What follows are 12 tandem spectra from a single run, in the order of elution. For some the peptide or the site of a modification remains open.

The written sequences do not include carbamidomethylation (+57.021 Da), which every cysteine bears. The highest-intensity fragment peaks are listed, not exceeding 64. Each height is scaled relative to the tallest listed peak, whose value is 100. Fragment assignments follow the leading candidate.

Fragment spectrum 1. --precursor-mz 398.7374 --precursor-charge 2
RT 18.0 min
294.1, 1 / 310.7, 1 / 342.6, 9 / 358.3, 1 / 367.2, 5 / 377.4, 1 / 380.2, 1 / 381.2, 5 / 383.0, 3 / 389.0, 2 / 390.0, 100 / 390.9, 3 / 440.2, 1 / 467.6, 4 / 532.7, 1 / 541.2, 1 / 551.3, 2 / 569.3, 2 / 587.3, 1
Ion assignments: -
Proposed peptide: unidentified
Measured neutral mass: 795.460 Da

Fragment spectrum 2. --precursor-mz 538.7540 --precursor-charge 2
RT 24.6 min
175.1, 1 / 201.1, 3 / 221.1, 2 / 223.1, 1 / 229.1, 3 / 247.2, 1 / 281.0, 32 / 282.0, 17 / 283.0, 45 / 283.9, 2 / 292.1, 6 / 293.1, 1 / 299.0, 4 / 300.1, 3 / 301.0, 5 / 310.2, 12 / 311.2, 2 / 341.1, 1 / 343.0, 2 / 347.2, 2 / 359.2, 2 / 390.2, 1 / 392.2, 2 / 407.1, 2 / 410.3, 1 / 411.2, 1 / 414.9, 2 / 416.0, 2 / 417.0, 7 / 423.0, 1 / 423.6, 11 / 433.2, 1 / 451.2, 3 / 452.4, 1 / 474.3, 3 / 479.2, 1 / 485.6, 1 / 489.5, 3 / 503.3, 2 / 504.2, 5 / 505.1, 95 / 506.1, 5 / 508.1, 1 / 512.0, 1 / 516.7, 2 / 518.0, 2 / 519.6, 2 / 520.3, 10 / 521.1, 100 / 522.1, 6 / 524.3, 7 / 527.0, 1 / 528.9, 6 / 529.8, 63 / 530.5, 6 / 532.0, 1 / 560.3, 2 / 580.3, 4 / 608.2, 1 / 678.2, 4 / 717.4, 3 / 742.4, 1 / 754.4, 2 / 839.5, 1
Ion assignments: -
Proposed peptide: unassigned
Measured neutral mass: 1075.493 Da

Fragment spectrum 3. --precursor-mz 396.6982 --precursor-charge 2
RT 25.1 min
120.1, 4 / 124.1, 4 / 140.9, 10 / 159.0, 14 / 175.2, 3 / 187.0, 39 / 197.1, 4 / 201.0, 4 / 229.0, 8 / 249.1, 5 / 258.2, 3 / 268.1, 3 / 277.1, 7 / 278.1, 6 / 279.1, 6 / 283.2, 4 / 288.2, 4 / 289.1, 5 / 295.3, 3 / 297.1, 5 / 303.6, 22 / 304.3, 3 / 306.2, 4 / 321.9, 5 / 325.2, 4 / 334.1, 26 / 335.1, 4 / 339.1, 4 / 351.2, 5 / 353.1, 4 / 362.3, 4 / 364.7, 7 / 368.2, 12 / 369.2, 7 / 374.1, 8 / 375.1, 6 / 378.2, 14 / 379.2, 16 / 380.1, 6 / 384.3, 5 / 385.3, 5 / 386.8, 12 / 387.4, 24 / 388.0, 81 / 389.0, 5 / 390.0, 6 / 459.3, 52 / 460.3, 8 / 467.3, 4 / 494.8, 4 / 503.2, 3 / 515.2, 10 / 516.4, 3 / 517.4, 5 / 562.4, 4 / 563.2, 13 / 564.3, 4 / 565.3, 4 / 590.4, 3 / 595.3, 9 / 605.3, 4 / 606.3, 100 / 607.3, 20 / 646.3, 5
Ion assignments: y3 +SQK (362.3), y4 +P (459.3), y5 +F (606.3), y5²⁺ (303.6), y6²⁺ +E (368.2), b2 +GE (187.0), b3 +F (334.1), b6 +PSQ (646.3), a2 (159.0), a3 (306.2), precursor-H2O²⁺ (388.0), immonium F (120.1), y4+i (460.3), y5+i (607.3)
Proposed peptide: GEFPSQK (75%)
Measured neutral mass: 791.382 Da

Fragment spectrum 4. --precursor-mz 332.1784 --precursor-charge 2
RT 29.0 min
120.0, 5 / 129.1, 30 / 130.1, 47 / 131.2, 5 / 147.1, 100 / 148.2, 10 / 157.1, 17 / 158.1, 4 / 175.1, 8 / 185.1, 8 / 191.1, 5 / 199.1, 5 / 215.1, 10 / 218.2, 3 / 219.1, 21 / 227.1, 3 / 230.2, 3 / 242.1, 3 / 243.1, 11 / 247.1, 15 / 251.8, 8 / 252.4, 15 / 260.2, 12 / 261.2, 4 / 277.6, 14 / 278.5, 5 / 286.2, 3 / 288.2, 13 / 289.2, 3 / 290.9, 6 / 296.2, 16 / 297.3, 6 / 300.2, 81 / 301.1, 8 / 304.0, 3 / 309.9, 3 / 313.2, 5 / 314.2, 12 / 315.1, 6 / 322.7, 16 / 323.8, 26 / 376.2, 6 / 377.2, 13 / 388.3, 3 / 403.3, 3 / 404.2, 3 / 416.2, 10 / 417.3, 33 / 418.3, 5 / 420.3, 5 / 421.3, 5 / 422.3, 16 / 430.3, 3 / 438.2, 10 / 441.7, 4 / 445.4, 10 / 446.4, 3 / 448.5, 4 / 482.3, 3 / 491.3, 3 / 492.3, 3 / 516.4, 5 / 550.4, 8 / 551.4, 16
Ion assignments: -
Proposed peptide: unknown
Measured neutral mass: 662.342 Da

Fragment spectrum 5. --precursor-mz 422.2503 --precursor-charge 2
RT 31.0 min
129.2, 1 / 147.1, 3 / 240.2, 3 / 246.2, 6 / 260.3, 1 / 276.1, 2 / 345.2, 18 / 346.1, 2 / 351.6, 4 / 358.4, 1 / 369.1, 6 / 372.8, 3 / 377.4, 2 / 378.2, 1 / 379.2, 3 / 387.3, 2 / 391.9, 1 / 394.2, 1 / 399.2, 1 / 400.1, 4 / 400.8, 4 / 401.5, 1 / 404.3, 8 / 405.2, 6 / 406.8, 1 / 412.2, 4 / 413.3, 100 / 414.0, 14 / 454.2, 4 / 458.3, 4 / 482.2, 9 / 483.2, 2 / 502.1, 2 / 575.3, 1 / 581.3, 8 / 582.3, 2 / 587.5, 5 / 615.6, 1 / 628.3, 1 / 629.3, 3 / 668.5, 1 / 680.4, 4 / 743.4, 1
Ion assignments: y1 +K (147.1), y2 +V (246.2), y3 +V (345.2), y4 +I (458.3), b3-NH3 (369.1), b4-NH3 (482.2), b5-NH3 (581.3), b6-NH3 (680.4), precursor-H2O²⁺ (413.3), precursor-NH3²⁺ (414.0), b4-NH3+i (483.2), b5-NH3+i (582.3)
Proposed peptide: QQEIVVK (98%)
PTMs: none | Measured neutral mass: 842.486 Da | Order taken from the database: Q1-E3

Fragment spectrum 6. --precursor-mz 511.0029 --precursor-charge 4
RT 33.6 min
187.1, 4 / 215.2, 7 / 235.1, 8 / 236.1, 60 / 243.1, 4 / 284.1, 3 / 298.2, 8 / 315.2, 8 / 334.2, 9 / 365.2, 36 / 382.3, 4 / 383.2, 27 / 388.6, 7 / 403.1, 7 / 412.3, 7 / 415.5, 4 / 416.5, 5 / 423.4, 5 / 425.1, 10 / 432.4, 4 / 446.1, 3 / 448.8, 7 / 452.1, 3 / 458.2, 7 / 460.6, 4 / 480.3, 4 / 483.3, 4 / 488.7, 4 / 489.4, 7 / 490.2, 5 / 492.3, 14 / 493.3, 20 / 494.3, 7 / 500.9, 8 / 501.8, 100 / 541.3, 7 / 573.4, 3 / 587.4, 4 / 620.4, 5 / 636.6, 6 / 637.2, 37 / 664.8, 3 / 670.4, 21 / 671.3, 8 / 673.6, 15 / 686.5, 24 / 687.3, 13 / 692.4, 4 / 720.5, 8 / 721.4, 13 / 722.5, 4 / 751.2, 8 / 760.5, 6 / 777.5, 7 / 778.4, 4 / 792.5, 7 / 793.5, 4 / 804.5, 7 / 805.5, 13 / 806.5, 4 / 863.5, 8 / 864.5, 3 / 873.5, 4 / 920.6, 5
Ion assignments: -
Proposed peptide: none found
Measured neutral mass: 2039.982 Da

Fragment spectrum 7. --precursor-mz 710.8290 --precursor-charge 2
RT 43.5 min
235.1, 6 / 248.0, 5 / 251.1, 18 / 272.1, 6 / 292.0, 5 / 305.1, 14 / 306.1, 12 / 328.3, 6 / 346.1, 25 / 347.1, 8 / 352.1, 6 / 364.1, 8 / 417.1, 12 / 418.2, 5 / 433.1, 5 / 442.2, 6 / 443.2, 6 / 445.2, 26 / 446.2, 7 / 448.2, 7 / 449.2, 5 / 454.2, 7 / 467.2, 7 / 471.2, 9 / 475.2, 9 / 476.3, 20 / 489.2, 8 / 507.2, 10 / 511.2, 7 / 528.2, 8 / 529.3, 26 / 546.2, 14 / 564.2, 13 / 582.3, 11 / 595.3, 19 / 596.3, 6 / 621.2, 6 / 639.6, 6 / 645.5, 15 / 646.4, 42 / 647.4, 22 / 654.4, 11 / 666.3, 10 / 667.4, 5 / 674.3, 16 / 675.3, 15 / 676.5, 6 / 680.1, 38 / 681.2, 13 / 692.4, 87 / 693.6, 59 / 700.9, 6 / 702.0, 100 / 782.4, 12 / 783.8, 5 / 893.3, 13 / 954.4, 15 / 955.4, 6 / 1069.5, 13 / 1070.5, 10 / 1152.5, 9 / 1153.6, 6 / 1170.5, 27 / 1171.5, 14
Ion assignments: -
Proposed peptide: unassigned
Measured neutral mass: 1419.643 Da

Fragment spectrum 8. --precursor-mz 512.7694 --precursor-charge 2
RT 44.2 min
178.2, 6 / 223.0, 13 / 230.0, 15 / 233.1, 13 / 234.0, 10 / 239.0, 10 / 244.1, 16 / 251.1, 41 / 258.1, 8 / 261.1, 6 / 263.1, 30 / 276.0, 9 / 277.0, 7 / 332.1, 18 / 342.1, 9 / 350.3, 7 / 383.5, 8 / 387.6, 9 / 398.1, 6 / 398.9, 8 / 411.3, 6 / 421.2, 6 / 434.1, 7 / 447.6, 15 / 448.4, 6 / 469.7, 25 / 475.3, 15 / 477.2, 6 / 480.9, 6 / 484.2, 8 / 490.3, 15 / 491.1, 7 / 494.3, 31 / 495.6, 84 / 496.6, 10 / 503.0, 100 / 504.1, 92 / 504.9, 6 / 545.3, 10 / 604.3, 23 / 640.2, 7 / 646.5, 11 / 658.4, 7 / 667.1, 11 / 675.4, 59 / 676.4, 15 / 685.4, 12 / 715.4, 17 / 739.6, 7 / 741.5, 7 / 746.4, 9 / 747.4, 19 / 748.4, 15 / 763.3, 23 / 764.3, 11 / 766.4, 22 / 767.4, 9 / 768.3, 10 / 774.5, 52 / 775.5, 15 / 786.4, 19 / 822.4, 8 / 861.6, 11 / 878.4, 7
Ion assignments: y4 (475.3), y5 +E (604.3), y6 +A (675.4), y7 +V (774.5), b2 +YS (251.1), b3 +V (350.3), b4 +A (421.2), b8 (878.4), y2-NH3 (258.1), y6-NH3 (658.4), b2-H2O (233.1), b3-H2O (332.1), a2 (223.0), y6+i (676.4), y7+i (775.5)
Proposed peptide: YSVAESLQK (95%)
PTMs: none | Measured neutral mass: 1023.524 Da | Order taken from the database: Y1-S2, S6-Q8

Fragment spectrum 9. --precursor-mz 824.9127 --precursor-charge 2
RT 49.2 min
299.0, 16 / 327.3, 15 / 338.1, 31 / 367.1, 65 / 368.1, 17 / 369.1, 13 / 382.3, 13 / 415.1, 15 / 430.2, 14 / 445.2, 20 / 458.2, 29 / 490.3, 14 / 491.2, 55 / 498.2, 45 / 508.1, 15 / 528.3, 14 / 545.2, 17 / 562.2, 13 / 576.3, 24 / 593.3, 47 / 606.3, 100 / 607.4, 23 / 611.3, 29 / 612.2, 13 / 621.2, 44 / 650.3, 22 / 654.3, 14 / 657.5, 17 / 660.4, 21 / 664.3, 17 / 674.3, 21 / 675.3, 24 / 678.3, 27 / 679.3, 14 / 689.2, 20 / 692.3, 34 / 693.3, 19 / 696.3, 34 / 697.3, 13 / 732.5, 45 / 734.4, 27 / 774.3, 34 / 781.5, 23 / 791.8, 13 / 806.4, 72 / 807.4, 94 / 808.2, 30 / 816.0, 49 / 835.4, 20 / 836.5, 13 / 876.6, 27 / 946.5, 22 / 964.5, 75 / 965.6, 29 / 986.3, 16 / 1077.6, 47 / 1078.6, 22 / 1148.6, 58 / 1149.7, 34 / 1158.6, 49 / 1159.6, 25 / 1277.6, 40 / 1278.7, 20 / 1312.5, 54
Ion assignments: -
Proposed peptide: not identified
Measured neutral mass: 1647.811 Da

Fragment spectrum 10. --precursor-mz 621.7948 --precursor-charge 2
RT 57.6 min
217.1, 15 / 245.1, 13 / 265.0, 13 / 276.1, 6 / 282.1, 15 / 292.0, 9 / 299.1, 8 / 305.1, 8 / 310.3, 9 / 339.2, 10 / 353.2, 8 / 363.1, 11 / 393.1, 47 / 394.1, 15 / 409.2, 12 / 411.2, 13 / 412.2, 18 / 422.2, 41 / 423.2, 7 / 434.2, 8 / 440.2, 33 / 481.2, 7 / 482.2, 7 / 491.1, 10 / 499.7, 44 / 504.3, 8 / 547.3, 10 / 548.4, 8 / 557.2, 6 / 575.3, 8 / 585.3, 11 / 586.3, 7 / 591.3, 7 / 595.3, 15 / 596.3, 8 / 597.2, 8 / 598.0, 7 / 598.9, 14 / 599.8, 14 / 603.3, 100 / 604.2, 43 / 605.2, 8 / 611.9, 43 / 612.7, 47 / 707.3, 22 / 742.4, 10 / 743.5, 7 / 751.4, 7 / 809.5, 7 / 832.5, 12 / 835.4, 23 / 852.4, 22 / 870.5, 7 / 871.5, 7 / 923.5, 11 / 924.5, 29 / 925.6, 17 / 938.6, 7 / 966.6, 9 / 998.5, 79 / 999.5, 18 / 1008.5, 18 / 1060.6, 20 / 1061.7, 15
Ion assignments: y3 +TGK (305.1), y4 +E (434.2), y5 +L (547.3), y6 +C (707.3), y7 +Q (835.4), y8 +Y (998.5), y8²⁺ (499.7), b2 +MI (245.1), b6 (809.5), b7 +E (938.6), a2 (217.1), precursor-H2O²⁺ (612.7), y8+i (999.5)
Proposed peptide: MIYQCLETGK (85%)
PTMs: only the fixed ones | Measured neutral mass: 1241.575 Da | Order taken from the database: M1-I2, T8-K10

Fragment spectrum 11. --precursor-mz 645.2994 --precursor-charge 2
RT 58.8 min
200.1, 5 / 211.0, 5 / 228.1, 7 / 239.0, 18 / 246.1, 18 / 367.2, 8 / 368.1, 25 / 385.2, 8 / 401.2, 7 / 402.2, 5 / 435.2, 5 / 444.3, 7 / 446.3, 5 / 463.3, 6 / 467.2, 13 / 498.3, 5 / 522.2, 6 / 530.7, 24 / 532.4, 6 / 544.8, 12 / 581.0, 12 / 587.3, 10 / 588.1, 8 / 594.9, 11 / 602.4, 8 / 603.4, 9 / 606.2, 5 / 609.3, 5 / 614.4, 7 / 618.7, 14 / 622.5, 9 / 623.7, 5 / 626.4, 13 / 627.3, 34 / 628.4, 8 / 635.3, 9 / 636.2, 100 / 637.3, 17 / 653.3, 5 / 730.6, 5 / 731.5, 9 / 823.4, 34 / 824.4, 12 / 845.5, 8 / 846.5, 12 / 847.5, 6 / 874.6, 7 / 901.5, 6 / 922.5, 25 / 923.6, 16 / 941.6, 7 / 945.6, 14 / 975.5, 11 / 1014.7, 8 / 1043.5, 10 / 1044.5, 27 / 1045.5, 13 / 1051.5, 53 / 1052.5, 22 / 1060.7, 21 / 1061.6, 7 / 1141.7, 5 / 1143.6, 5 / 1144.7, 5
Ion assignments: y2 +AR (246.1), y5 +FED (637.3), y6 +W (823.4), y7 +V (922.5), y8 +E (1051.5), y9²⁺ +H (594.9), b2 +TH (239.0), b3 +E (368.1), b4 +V (467.2), b5 +W (653.3), b8 +FED (1044.5), y2-H2O (228.1), b5-H2O (635.3), a2 (211.0), a7 (901.5), precursor-H2O²⁺ (636.2), y6+i (824.4), y7+i (923.6), b8+i (1045.5), y8+i (1052.5)
Proposed peptide: THEVWFEDAR (95%)
PTMs: none | Measured neutral mass: 1288.584 Da | Order taken from the database: F6-D8, A9-R10

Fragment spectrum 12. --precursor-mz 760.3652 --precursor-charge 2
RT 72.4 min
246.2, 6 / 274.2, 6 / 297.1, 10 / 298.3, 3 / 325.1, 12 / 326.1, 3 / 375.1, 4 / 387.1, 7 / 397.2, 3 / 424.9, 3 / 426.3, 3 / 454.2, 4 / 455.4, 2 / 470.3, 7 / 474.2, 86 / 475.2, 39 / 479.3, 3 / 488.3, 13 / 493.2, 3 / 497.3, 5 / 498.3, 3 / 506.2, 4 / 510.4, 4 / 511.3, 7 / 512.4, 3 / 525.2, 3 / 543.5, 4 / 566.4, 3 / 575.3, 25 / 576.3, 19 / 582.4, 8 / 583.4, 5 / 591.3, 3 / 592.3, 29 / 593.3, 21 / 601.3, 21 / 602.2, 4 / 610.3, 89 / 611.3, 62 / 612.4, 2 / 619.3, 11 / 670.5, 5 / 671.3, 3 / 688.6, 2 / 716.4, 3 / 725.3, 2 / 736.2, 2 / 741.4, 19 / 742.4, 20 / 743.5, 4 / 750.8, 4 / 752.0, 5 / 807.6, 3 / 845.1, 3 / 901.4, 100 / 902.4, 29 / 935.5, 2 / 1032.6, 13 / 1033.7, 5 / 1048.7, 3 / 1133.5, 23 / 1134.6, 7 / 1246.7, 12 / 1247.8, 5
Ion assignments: y5 (575.3), y8 +PDN (901.4), y9 +M (1032.6), y10 +T (1133.5), y11 +I (1246.7), b2 +CI (274.2), b3 +I (387.1), b4 +T (488.3), b5 +M (619.3), b6 +P (716.4), b4-H2O (470.3), b5-H2O (601.3), a2 (246.2), a5 (591.3), y8+i (902.4), y9+i (1033.7), y10+i (1134.6), y11+i (1247.8)
Proposed peptide: CIITMPDNATVER (95%)
PTMs: only the fixed ones | Measured neutral mass: 1518.716 Da | Order taken from the database: C1-I2, D7-N8, A9-R13

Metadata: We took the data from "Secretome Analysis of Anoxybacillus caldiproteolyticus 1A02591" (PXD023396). The material is from Thermaerobacillus caldiproteolyticus. Culture supernatant after 12 h at 55°C in casein medium; proteins precipitated with TCA/acetone, denatured in guanidine-HCl, reduced, alkylated, trypsin digested, ZipTip C18 desalted; LC-MS/MS on LTQ Orbitrap Elite. The sample: strain: 1A02591; material: culture supernatant (secretome); medium: casein medium (0.3% casein, 0.2% yeast extract, artificial seawater, pH 7.5); time: 12 h growth at 55°C; extract: TCA/acetone precipitated proteins, trypsin digest; genome: JAEILW000000000. The sample was digested using trypsin. These are CID spectra acquired on LTQ Orbitrap Elite. Expect fragment mass errors of up to 0.5 m/z.